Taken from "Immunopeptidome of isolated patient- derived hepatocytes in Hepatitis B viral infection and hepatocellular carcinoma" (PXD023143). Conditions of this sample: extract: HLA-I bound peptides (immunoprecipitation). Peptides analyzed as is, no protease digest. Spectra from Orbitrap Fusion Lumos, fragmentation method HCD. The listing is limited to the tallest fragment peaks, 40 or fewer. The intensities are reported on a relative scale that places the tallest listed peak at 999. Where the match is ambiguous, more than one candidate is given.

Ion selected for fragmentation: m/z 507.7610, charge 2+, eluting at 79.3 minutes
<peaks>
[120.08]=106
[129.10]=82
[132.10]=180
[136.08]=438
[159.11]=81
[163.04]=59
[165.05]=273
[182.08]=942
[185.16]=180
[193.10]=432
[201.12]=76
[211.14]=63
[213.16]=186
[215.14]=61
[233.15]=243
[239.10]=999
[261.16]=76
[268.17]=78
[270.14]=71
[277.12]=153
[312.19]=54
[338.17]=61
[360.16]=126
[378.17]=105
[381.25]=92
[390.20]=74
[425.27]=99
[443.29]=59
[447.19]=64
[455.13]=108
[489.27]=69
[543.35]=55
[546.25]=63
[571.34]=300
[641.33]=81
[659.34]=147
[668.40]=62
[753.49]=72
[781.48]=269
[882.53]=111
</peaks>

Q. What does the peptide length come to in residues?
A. The peptide has 9 residues.

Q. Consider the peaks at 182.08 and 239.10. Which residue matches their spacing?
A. It works out to 57.02, which fits glycine (G) (residue mass 57.02).

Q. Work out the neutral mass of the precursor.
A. 1013.507 Da, where the mass equals 2 times (m/z − 1.00728).

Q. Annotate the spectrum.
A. 182.08 = y1 | 239.10 = y2 | 338.17 = y3 | 213.16 = b2 | 489.27 = b4 | 659.34 = b6-H2O | 185.16 = a2 | 261.16 = internal LF | 277.12 = internal FE | 360.16 = internal FET-H2O | 378.17 = internal FET | 390.20 = internal LFE | 120.08 = immonium F | 136.08 = immonium Y

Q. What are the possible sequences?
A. {"VLFETSVGY": "95%"}
Probably co-isolated: KLSEIPLTL/2 at m/z 507.32, with 132.10 = y1 | 233.15 = y2 | 443.29 = y4 | 571.34 = b5 | 668.40 = b6 | 781.48 = b7 | 882.53 = b8